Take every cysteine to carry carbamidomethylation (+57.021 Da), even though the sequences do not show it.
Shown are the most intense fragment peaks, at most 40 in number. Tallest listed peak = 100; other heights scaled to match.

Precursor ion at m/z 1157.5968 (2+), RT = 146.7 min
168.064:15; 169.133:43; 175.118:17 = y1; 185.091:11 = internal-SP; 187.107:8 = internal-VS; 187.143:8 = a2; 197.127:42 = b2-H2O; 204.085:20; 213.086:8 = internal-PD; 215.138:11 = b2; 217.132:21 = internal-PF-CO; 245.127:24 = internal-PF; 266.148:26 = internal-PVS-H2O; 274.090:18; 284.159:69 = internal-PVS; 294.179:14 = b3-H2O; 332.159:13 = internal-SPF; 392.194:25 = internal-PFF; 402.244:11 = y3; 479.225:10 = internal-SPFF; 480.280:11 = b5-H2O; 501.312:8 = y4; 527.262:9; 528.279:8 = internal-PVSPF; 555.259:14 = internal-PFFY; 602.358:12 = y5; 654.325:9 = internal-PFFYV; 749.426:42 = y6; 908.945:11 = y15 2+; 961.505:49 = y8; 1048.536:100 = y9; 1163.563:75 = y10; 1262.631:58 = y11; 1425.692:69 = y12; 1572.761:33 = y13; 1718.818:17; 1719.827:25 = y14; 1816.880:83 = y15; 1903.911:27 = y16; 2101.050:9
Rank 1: LTPVSPFFYVDSPDFTVNIR (prob. 99%)
Modified residues: none | Elemental formula: C110H160N24O31 | Precursor mass error: +4.7 ppm | Backbone bonds with an ion: 15 of 19 | Measured neutral mass: 2313.179 Da

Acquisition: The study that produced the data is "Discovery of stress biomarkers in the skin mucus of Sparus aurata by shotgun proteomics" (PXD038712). Material from Sparus aurata was analysed. Conditions of this sample: material: skin mucus; treatment: hypoxia. Protease for the digest: trypsin. Instrument | Q Exactive.